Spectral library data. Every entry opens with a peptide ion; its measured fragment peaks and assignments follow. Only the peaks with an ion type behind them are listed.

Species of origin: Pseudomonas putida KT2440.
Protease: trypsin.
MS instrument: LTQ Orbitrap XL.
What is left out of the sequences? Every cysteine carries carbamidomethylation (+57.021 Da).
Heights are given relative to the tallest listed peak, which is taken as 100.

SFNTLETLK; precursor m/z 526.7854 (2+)
84.081, 5% K-NH3 immonium
86.097, 29% L/I immonium
87.056, 13% N immonium
120.081, 16% F immonium
129.102, 13% y1-H2O
147.112, 8% y1
207.112, 100% a2
235.107, 13% b2
361.245, 4% y3
490.283, 4% y4
603.372, 4% y5
704.420, 7% y6
800.445, 2% y7-H2O
801.434, 7% y7-NH3
818.462, 26% y7
P(correct): 0.99

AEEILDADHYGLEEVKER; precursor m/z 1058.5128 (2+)
175.118, 9% y1
201.087, 36% b2
330.128, 96% b3
443.213, 36% b4
723.353, 22% y12^2+
837.406, 24% y14^2+
893.954, 10% y15^2+
959.517, 97% y8
1049.495, 64% prec-H2O^2+
1122.572, 40% y9
1157.513, 9% b10
1259.633, 100% y10
1374.666, 38% y11
1445.710, 25% y12
1560.707, 58% y13
1673.825, 22% y14
P(correct): 0.99

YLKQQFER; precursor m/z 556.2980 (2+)
84.081, 24% K-NH3 immonium
86.097, 20% L/I immonium
136.075, 92% Y immonium
175.119, 30% y1
242.187, 7% LK internal
249.159, 99% a2
277.154, 12% b2
409.709, 13% y6-NH3^2+
418.224, 100% y6^2+
451.228, 4% y3
474.765, 28% y7^2+
547.787, 7% prec-NH3^2+
579.288, 39% y4
690.325, 7% y5-NH3
707.345, 100% y5
835.440, 92% y6
P(correct): 0.99